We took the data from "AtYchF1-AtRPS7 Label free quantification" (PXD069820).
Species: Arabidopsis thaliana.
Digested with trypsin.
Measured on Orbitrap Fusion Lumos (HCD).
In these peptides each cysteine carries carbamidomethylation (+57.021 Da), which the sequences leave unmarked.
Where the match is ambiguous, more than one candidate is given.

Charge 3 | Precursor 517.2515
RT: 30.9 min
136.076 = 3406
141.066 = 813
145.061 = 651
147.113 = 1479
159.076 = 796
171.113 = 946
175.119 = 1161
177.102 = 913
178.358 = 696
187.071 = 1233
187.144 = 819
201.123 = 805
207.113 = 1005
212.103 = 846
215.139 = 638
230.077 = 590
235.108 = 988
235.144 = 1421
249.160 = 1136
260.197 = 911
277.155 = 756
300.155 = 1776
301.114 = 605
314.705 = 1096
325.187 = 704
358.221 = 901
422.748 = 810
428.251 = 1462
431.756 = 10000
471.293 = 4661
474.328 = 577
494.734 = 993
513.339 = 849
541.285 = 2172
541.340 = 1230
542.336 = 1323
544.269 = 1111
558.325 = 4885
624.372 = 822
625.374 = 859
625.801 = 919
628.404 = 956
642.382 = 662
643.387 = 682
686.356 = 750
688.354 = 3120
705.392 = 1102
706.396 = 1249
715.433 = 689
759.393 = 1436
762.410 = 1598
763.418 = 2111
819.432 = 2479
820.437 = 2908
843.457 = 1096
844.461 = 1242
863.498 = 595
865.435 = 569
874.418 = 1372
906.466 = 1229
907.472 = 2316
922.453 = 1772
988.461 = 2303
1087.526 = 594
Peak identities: 136.076 = immonium Y, 688.354 = y6+, 988.461 = y9+, 541.285 = y5+, 300.155 = b3+, 759.393 = y7+, 874.418 = y8+, 187.071 = b2+, 175.119 = y1+, 544.269 = y10++, 494.734 = y9++, 625.801 = y11++, 159.076 = a2+, 301.114 = int NDA, 1087.526 = y10+
Candidates, best first:
- ADLYVNDAFGTAHR (confidence 0.99)
Modified residues: none
Calculated monoisotopic mass: 1548.7321 Da
Explained intensity: 25%
Observed mass: 1548.733 Da
Cleavage: one end was not made by the enzyme